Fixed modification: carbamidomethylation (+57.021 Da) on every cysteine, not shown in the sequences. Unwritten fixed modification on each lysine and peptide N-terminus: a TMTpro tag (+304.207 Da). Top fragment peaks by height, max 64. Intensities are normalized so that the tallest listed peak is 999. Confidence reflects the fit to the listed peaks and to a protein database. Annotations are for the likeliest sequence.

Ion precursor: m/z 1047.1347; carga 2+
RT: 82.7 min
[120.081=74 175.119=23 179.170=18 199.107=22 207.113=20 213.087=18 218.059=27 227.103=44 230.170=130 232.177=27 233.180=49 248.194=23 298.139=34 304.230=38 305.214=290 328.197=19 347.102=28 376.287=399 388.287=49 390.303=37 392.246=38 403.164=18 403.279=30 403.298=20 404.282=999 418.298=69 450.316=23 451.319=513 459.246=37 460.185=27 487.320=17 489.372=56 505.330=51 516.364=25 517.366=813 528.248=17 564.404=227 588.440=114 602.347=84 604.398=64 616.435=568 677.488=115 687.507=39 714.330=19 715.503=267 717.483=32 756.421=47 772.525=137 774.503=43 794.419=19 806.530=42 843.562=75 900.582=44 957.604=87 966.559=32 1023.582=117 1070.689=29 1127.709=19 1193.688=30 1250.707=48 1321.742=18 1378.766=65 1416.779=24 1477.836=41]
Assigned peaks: 451.32 y1+, 564.40 y2+, 677.49 y3+, 806.53 y4+, 966.56 y5+, 1023.58 y6+, 1193.69 y8+, 1250.71 y9+, 1321.74 y10+, 1378.77 y11+, 1477.84 y12+, 404.28 b1+, 517.37 b2+, 616.44 b3+, 715.50 b4+, 772.53 b5+, 843.56 b6+, 900.58 b7+, 957.60 b8+, 1070.69 b9+, 1127.71 b10+, 1416.78 b12+, 376.29 a1+, 489.37 a2+, 588.44 a3+, 687.51 a4+, 218.06 internal-GC, 347.10 internal-GCE, 403.16 internal-CEL, 460.19 internal-IGCE, 305.21 intact tag
Peptide: VLVVGAGGIGCELLK [99%]
PTMs: only the fixed ones | Chemical formula: C82[13C]14H167N19[15N]4O25S | Theoretical neutral mass: 2092.2575 Da | Precursor error: -1.3 ppm | Backbone bonds with an ion: 14 of 14 | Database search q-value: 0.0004 | From protein: SUMO-activating enzyme subunit 2 (Uba2, B1WC32) | Position in protein: 20-34 | Measured neutral mass: 2092.255 Da | Order taken from the database: none

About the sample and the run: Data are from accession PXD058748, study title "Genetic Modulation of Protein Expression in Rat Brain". In terms of species, the sample is from Rattus norvegicus. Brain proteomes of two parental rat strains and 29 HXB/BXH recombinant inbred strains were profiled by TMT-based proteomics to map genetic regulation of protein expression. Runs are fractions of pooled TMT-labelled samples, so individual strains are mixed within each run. Conditions of this sample: material: whole brain. For digestion, trypsin was used. Fragmentation by HCD; spectra measured on Orbitrap Fusion.